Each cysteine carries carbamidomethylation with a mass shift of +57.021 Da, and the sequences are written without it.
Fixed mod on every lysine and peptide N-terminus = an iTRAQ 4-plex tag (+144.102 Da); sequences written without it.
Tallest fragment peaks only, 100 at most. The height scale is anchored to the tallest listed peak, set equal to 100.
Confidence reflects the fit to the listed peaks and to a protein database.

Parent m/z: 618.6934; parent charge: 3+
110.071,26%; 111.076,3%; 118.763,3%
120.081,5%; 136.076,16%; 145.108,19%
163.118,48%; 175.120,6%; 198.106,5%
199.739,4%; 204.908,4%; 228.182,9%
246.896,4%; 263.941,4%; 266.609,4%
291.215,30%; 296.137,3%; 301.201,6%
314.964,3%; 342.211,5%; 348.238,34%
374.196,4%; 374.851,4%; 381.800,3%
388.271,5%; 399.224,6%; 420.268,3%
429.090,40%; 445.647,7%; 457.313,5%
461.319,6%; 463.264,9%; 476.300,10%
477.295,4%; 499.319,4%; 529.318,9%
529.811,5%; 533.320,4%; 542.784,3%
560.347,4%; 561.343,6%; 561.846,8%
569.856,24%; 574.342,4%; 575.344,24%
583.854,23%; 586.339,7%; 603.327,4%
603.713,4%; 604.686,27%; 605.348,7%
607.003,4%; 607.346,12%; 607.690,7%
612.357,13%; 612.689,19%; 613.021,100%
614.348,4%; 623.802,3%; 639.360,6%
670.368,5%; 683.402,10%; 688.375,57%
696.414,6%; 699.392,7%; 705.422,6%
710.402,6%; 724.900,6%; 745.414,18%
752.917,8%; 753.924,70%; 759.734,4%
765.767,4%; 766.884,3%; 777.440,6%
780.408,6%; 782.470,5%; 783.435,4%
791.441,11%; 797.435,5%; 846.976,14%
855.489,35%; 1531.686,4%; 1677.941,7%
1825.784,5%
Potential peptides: {"RRPENPKPQDGK": "99%"}
Monoisotopic mass: 1853.0597 Da | Cleavages seen: 8 of 11 | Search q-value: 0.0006 | Protein: Y-box-binding protein 1 (YBX1, P67809) | Protein's organism: Homo sapiens | Precursor neutral mass: 1853.058 Da | Residues the ladder does not order: P3-E4, P6-K7, P8-Q9
Assigned peaks: 291.215 [y1] | 348.238 [y2] | 463.264 [y3] | 688.375 [y5] | 529.318 [y7++] | 586.339 [y8++] | 699.392 [y10++] | 777.440 [y11++] | 457.313 [b2] | 683.402 [b4] | 342.211 [b4++] | 399.224 [b5++] | 583.854 [b7++] | 696.414 [b9++] | 753.924 [b10++] | 670.368 [y5-H2O] | 575.344 [b7-NH3++] | 745.414 [b10-NH3++] | 612.689 [parent-H2O+++] | 613.021 [parent-NH3+++] | 710.402 [internal PENPK] | 145.108 [whole tag]

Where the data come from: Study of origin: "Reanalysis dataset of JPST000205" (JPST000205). The material is from Homo sapiens. Recorded for this sample: strain: HCT116; material: cells; health: colorectal cancer; itraq mix: metastatic clone (116, 117) vs non-metastatic parent clone (114, 115). Protein cleavage by trypsin. Data were collected on LTQ Orbitrap Velos.